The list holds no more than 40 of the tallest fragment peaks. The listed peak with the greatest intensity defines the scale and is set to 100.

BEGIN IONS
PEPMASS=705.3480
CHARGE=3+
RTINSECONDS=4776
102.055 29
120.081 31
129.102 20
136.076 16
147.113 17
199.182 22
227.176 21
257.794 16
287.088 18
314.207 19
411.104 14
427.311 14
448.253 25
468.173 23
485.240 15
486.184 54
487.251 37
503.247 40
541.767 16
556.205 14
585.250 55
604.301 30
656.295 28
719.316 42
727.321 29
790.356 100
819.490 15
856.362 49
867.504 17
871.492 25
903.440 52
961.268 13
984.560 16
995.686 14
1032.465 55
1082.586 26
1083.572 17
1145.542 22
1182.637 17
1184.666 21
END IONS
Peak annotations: y1 147.113, y5 503.247, y6 604.301, y7 719.316, y8 790.356, y9 903.440, y10 1032.465, b2 287.088, b4 486.184, b5 585.250, b6 656.295, b7 727.321, b8 856.362, y1-18 129.102, y5-18 485.240, b4-18 468.173, IL-28 internal 199.182, IL internal 227.176, imm(E) 102.055
Candidate peptides:
1. [Acetyl]-EDAQVAAEILEIADTPSGDK [firm, 99%]
Precursor error: +7.5 ppm
Share of listed intensity explained: 63%
Protein: Annexin A6 (ANXA6, P08133)
Organism: Homo sapiens
Measured neutral mass: 2113.022 Da

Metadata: The origin of the sample is Homo sapiens. Digestion of the proteins employed trypsin. Ions fragmented via HCD.